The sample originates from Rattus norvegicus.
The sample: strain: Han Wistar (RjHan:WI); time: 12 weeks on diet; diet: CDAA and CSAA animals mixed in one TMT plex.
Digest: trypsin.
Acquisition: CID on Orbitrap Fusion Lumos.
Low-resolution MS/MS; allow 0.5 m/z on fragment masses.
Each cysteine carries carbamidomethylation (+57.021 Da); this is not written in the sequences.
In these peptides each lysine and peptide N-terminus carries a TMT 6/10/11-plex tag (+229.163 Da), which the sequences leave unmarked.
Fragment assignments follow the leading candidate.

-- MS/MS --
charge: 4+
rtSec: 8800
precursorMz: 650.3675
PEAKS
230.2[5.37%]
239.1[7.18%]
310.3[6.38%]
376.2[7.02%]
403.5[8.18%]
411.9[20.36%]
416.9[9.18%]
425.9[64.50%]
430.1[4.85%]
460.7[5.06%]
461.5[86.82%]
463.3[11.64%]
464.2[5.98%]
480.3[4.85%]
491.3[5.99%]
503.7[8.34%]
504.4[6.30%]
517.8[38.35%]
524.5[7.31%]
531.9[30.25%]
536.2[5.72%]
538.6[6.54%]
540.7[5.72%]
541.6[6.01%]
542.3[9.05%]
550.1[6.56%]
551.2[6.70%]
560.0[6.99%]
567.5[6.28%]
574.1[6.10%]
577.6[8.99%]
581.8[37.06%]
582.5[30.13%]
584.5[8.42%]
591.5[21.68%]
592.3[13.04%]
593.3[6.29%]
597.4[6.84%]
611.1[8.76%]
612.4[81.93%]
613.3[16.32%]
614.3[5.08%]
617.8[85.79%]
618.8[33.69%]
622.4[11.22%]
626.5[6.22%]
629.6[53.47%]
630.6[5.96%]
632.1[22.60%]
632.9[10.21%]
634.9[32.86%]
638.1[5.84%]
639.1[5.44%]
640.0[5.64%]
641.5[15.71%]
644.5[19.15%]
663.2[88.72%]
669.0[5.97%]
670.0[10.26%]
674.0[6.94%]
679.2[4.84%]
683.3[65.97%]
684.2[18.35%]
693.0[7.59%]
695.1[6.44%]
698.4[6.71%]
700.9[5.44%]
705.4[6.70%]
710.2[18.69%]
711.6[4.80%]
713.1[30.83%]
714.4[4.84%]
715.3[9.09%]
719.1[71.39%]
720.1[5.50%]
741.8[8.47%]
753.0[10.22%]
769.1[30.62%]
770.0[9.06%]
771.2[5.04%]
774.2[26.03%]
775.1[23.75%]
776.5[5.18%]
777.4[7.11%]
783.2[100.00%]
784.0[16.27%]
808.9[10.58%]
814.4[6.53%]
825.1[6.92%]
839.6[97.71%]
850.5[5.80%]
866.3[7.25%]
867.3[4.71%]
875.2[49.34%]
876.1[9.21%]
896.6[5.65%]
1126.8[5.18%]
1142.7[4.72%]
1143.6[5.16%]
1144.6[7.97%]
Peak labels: 783.2 (y10(2+)) | 839.6 (y11(2+)) | 663.2 (y14(3+)) | 461.5 (b7(2+)) | 617.8 (b10(2+) or y7(2+)) | 612.4 (b4) | 719.1 (y9(2+)) | 683.3 (b11(2+) or y8(2+)) | 425.9 (b6(2+)) | 629.6 (y13(3+)) | 875.2 (y12(2+)) | 517.8 (b8(2+)) | 581.8 (b9(2+)) | 713.1 (b16(3+)) | 769.1 (b13(2+)) | 531.9 (y5(2+)) | 632.1 (b14(3+)) | 613.3 (b4 M+1) | 463.3 (y2) | 670.0 (b15(3+)) | 753.0 (y17(3+)) | 741.8 (b17(3+)) | 376.2 (y1) | 705.4 (y4) | 850.5 (b6) | 711.6 (b12(2+))
Possible identities:
- IGPDTHAIQAMGDKIESK, very high
Modifications: only the fixed ones
Chemical formula: C105[13C]12H195N26[15N]3O34S
Calculated mass: 2597.4456 Da
Precursor mass error: -1.8 ppm
Backbone bonds with an ion: 13 of 17
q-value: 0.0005
Protein match: Propionyl-CoA carboxylase alpha chain, mitochondrial (Pcca, P14882)
Protein positions: 173-190
Precursor neutral mass: 2597.441 Da